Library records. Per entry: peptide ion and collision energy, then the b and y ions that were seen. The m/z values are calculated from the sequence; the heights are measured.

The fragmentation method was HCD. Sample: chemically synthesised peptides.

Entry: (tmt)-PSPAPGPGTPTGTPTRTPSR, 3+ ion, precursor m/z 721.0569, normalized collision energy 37
> 175.119  370 "y1"
> 359.204  120 "y3"
> 407.730  70 "y7(2+)"
> 414.255  440 "b2"
> 460.251  110 "y4"
> 486.765  40 "y9(2+)"
> 511.308  30 "b3"
> 582.345  999 "b4"
> 585.815  290 "y11(2+)"
> 636.339  40 "y12(2+)"
> 713.376  110 "y14(2+)"
> 736.419  410 "b6"
> 741.887  70 "y15(2+)"
> 790.413  569 "y16(2+)"
> 814.453  70 "y7"
> 825.932  60 "y17(2+)"
> 851.460  60 "b16(2+)"
> 874.458  470 "y18(2+)"
> 890.493  110 "b8"
> 917.974  110 "y19(2+)"
> 972.522  80 "y9"
> 991.541  240 "b9"
> 994.026  290 "b19(2+)"
> 1170.623  80 "y11"

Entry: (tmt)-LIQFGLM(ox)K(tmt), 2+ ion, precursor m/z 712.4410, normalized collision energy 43
> 343.254  999 "b1"
> 376.276  290 "y1"
> 456.338  450 "b2"
> 523.311  20 "y2"
> 584.397  370 "b3"
> 693.417  20 "y4"
> 731.465  100 "b4"
> 788.487  140 "b5"
> 840.485  10 "y5"
> 901.571  70 "b6"

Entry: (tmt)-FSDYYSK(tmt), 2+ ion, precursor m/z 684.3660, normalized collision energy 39
> 376.276  280 "y1"
> 377.239  310 "b1"
> 463.308  380 "y2"
> 579.298  999 "b3"
> 626.371  240 "y3"
> 742.361  250 "b4"
> 789.434  500 "y4"
> 904.461  90 "y5"
> 905.424  190 "b5"
> 991.493  250 "y6"

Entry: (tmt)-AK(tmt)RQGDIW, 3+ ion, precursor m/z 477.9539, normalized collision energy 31
> 205.097  333 "y1"
> 557.840  999 "b6(2+)"
> 614.382  111 "b7(2+)"

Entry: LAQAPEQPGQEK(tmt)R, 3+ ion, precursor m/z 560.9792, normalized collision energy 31
> 175.119  10 "y1"
> 185.128  70 "b2"
> 313.187  120 "b3"
> 384.224  40 "b4"
> 472.280  110 "y6(2+)"
> 532.377  10 "y2"
> 536.309  70 "y7(2+)"
> 600.830  40 "y8(2+)"
> 649.357  999 "y9(2+)"
> 684.875  380 "y10(2+)"
> 748.905  120 "y11(2+)"
> 784.423  70 "y12(2+)"
> 943.552  30 "y6"

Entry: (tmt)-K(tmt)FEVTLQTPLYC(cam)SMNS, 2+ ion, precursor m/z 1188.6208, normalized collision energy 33
> 220.093  70 "y2"
> 587.428  170 "b1"
> 703.426  999 "b8(2+)"
> 734.497  100 "b2"
> 751.953  90 "b9(2+)"
> 808.495  649 "b10(2+)"
> 863.539  230 "b3"
> 890.026  160 "b11(2+)"
> 962.608  240 "b4"
> 970.042  120 "b12(2+)"
> 971.396  200 "y8"
> 1013.558  90 "b13(2+)"
> 1063.655  270 "b5"
> 1136.099  110 "b15(2+)"
> 1176.739  260 "b6"
> 1304.798  460 "b7"
> 1405.846  450 "b8"
> 1615.982  80 "b10"

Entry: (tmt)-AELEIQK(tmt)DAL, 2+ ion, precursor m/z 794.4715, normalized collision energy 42
> 301.207  440 "b1"
> 430.250  809 "b2"
> 543.334  360 "b3"
> 635.892  50 "b7(2+)"
> 644.372  230 "y9(2+)"
> 672.377  999 "b4"
> 675.424  200 "y4"
> 693.406  380 "b8(2+)"
> 728.924  30 "b9(2+)"
> 785.461  360 "b5"
> 803.482  200 "y5"
> 913.519  190 "b6"
> 916.567  120 "y6"
> 1045.609  70 "y7"
> 1158.693  60 "y8"
> 1287.736  40 "y9"

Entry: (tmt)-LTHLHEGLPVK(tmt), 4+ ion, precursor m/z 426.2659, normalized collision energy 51
> 291.184  110 "b3(2+)"
> 343.254  519 "b1"
> 347.726  20 "b4(2+)"
> 376.276  999 "y1"
> 416.256  40 "b5(2+)"
> 444.302  809 "b2"
> 475.344  370 "y2"
> 480.777  30 "b6(2+)"
> 572.397  60 "y3"
> 581.361  909 "b3"
> 694.445  300 "b4"